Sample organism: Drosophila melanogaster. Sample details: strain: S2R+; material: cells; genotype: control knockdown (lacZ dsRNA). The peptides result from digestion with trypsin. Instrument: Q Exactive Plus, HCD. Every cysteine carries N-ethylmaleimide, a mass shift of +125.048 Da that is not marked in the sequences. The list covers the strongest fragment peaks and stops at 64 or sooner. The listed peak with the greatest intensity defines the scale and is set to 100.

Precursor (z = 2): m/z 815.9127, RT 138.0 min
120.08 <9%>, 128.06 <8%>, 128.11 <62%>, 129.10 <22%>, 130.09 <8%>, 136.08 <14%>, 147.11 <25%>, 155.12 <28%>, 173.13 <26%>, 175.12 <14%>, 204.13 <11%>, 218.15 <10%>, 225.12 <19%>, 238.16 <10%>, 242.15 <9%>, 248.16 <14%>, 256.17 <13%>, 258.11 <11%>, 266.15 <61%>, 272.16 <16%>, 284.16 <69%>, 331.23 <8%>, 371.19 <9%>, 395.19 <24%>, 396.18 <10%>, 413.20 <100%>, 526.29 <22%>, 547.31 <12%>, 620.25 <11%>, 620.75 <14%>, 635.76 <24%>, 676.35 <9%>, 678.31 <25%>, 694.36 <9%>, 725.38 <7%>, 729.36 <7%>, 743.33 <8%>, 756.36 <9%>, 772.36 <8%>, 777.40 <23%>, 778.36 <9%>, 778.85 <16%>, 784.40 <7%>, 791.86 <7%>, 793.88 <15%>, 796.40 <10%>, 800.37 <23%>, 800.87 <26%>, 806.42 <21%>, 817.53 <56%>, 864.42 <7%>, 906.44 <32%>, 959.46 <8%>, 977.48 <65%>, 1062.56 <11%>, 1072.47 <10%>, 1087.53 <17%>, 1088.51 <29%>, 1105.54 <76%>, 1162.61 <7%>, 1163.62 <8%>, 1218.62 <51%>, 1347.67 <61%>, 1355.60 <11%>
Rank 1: [Acetyl]-LQEIQAETESELAK
Estimated probability: 75%
Competing matches: n/a
Fragment matches:
128.11 → a1
129.10 → y1-18
130.09 → y1-17
147.11 → y1
218.15 → y2
242.15 → int(IQ)
256.17 → a2
258.11 → int(QE)
266.15 → b2-18
284.16 → b2
331.23 → y3
371.19 → int(QEI)
395.19 → b3-18
396.18 → b3-17
413.20 → b3
526.29 → b4
547.31 → y5
676.35 → y6
725.38 → b6
729.36 → y13-18(2+)
777.40 → y7
906.44 → y8
959.46 → y9-18
977.48 → y9
1087.53 → y10-18
1088.51 → y10-17
1105.54 → y10
1218.62 → y11
1347.67 → y12